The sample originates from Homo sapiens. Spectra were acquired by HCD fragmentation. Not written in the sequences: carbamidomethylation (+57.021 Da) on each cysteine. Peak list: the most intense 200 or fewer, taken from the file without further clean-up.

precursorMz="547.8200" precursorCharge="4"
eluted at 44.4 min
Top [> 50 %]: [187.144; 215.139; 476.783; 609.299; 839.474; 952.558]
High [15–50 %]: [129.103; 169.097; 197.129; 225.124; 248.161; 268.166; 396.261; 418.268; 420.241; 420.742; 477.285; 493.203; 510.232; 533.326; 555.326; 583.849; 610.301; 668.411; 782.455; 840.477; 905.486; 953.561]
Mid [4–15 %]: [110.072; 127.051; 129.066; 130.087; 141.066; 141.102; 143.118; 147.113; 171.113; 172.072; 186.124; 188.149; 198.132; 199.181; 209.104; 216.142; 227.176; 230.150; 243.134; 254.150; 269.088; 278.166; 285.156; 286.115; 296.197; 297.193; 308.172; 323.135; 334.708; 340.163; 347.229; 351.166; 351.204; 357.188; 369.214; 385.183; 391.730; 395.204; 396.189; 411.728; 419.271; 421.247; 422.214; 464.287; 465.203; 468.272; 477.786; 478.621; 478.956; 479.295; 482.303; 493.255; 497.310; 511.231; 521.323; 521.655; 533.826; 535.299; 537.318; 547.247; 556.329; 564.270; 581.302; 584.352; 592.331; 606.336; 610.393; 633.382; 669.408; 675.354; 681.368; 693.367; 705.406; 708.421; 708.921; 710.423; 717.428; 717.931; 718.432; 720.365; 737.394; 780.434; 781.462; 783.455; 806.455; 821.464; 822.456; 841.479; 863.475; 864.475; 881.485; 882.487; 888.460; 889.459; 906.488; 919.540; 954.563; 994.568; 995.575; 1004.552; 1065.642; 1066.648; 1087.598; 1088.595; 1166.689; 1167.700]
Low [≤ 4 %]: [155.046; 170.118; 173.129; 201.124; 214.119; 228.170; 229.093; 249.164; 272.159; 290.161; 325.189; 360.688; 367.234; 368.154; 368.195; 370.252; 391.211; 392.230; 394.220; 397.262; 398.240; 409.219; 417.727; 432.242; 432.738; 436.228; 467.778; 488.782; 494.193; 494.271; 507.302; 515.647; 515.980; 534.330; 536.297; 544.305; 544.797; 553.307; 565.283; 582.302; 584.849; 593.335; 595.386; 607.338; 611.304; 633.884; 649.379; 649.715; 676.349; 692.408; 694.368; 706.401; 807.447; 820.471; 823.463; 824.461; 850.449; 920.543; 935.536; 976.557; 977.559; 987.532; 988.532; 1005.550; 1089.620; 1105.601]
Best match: ELGNNVKPAVTLLGNIHAVTK
Confidence in the match: very strong, 99%
Next best: -
PTMs: none; Molecular formula: C97H166N28O29; Calculated mass: 2187.2376 Da; Matched intensity: 72%; Protein match: 2-hydroxyacyl-CoA lyase 1 (HACL1, Q9UJ83); Residues whose order the peaks leave open: E1-L2, G3-V6, P8-A9
Annotation: 147.113 is y1, 248.161 is y2, 347.229 is y3, 418.268 is y4, 555.326 is y5, 278.166 is y5^2, 668.411 is y6, 334.708 is y6^2, 782.455 is y7, 391.730 is y7^2, 839.474 is y8, 420.241 is y8^2, 952.558 is y9, 476.783 is y9^2, 1065.642 is y10, 533.326 is y10^2, 1166.689 is y11, 583.849 is y11^2, 633.382 is y12^2, 717.428 is y14^2, 478.621 is y14^3, 521.323 is y15^3, 649.379 is y19^3, 243.134 is b2, 129.103 is y1-H2O, 130.087 is y1-NH3, 230.150 is y2-H2O, 201.124 is y4-NH3^2, 537.318 is y5-H2O, 821.464 is y8-H2O, 822.456 is y8-NH3, 411.728 is y8-NH3^2, 935.536 is y9-NH3, 467.778 is y9-H2O^2, 468.272 is y9-NH3^2, 708.421 is y14-H2O^2, 225.124 is b2-H2O, 396.189 is b4-H2O, 510.232 is b5-H2O, 609.299 is b6-H2O, 737.394 is b7-H2O, 417.727 is b8-H2O^2, 905.486 is b9-H2O, 1004.552 is b10-H2O, 1105.601 is b11-H2O, 553.307 is b11-H2O^2, 215.139 is a2, 272.159 is a3, 141.102 is internal PA-CO, 143.118 is internal LG-CO, 169.097 is internal PA, 171.113 is internal LG, 172.072 is internal GN, 186.124 is internal NV-CO, 199.181 is internal LL-CO, 209.104 is internal HA, 214.119 is internal NV, 227.176 is internal LL, 228.170 is internal VK, 229.093 is internal NN, 268.166 is internal PAV, 285.156 is internal LGN, 286.115 is internal GNN, 297.193 is internal KPA, 308.172 is internal HAV, 369.214 is internal PAVT, 385.183 is internal GNNV, 396.261 is internal VKPA, 398.240 is internal LLGN, 409.219 is internal HAVT, 422.214 is internal GNIH, 436.228 is internal NIHA, 595.386 is internal PAVTLL, 110.072 is Imm-H, 216.142 is a2+i, 249.164 is y2+i, 392.230 is y7^2+i, 397.262 is internal VKPA+i, 419.271 is y4+i, 420.742 is y8^2+i, 421.247 is y8^2+2i, 477.285 is y9^2+i, 477.786 is y9^2+2i, 478.956 is y14^3+i, 479.295 is y14^3+2i, 511.231 is b5-H2O+i, 521.655 is y15^3+i, 533.826 is y10^2+i, 534.330 is y10^2+2i, 556.329 is y5+i, 584.352 is y11^2+i, 584.849 is y11^2+2i, 610.301 is b6-H2O+i, 611.304 is b6-H2O+2i, 633.884 is y12^2+i, 649.715 is y19^3+i, 669.408 is y6+i, 708.921 is y14-H2O^2+i, 717.931 is y14^2+i, 718.432 is y14^2+2i, 783.455 is y7+i, 823.463 is y8-NH3+i, 824.461 is y8-NH3+2i, 840.477 is y8+i, 841.479 is y8+2i, 906.488 is b9-H2O+i, 953.561 is y9+i, 954.563 is y9+2i, 1005.550 is b10-H2O+i, 1066.648 is y10+i, 1167.700 is y11+i